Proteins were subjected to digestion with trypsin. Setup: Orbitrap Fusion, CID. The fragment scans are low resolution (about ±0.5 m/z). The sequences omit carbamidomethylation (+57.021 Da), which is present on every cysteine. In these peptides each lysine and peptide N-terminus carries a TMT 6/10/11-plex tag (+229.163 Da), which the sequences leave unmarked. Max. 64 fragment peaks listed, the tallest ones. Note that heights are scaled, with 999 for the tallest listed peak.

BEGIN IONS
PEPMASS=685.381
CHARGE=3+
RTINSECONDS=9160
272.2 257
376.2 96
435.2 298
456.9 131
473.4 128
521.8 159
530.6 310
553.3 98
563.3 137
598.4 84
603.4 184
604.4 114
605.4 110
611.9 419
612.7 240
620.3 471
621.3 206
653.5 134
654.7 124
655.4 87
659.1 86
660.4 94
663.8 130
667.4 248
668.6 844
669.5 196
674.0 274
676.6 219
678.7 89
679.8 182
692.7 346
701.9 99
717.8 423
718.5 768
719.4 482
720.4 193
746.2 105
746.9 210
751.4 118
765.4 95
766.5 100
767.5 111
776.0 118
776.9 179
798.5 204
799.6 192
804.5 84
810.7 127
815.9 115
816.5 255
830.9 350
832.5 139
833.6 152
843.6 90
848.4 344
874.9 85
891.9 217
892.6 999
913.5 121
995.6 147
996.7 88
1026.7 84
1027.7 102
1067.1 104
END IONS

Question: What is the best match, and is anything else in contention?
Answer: AIIASNIM(ox)YIVGQYPR
P(correct): 0.99

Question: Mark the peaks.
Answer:
668.6	b10++
719.4	y6
620.3	y5
717.8	b11++
611.9	b9++
530.6	b8++
435.2	y3
272.2	y2
891.9	b14++
746.9	b12++
621.3	y5 isotope
720.4	y6 isotope
995.6	y8
832.5	y7
563.3	y4
810.7	b13++
996.7	y8 isotope
598.4	b4

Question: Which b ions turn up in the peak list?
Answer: b4, b8, b9, b10, b11, b12, b13 and b14.

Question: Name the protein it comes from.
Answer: Exportin-1 (XPO1, O14980), residues 538 to 553.